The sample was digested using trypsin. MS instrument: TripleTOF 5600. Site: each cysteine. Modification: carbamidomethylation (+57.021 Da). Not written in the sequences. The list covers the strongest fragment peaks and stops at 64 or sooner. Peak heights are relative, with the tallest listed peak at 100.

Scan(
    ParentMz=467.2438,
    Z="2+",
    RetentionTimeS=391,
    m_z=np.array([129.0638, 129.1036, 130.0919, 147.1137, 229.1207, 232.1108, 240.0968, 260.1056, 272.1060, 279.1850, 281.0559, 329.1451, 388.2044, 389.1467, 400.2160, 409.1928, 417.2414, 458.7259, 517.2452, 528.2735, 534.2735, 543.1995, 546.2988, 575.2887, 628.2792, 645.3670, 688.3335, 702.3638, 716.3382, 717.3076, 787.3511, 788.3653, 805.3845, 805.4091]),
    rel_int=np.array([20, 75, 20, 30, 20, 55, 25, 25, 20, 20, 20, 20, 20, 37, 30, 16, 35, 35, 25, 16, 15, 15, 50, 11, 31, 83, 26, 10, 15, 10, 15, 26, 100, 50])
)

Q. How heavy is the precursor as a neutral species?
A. Using (m/z − 1.00728) × 2, the mass is 932.473 Da.

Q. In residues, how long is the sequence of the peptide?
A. 8 residues.

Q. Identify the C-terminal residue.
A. Lysine, symbol K.

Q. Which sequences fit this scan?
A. KCVEQAAK, 99%

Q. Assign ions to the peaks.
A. 129.1036: y1-H2O, 147.1137: y1, 229.1207: internal VE, 232.1108: internal CV-CO, 260.1056: internal CV, 272.1060: b2-NH3, 329.1451: internal EQA, 388.2044: b3, 400.2160: y4-NH3, 417.2414: y4, 458.7259: prec-NH3^2, 517.2452: b4, 528.2735: y5-H2O, 546.2988: y5, 628.2792: b5-NH3, 645.3670: y6, 716.3382: b6, 788.3653: y7-NH3, 805.3845: y7

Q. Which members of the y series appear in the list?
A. y1, y4, y5, y6 and y7.

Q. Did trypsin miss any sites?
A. It contains 1, located after K1.

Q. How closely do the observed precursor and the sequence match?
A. Error in ppm: -2.0 (calculated m/z 467.2448).

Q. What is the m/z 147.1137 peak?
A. The m/z 147.1137 peak is y1, meaning the last residue (K), charge 1+.